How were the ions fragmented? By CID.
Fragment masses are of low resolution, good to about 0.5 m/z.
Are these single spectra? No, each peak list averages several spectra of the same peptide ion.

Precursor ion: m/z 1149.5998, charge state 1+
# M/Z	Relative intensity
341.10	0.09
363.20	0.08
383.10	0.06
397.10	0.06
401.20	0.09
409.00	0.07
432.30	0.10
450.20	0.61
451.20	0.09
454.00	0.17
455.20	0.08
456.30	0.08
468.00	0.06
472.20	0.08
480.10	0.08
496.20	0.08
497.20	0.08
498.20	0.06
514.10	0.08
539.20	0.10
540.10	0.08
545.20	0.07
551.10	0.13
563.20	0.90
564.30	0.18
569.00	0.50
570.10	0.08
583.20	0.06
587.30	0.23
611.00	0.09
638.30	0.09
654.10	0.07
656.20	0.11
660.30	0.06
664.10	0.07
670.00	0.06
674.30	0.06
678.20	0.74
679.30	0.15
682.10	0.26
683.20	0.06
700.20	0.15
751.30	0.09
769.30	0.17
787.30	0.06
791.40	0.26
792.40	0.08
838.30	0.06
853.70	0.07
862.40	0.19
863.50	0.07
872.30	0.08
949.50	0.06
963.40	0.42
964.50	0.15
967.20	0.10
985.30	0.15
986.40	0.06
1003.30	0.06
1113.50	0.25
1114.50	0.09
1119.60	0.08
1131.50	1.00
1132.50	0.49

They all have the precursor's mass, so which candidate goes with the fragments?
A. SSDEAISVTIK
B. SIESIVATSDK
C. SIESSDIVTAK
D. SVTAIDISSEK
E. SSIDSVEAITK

The answer is SVTAIDISSEK, option D.

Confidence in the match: 99%
Marked peaks:
y3 363.20
y4 450.20
y5 563.20
y6 678.20
y7 791.40
y8 862.40
y9 963.40
b5 472.20
b6 587.30
b7 700.20
b5-H2O 454.00
b6-H2O 569.00
b8-H2O 769.30
b10-H2O 985.30
precursor-H2O 1131.50
y4 iso1 451.20
y5 iso1 564.30
b6-H2O iso1 570.10
y6 iso1 679.30
y7 iso1 792.40
y8 iso1 863.50
y9 iso1 964.50
b10-H2O iso1 986.40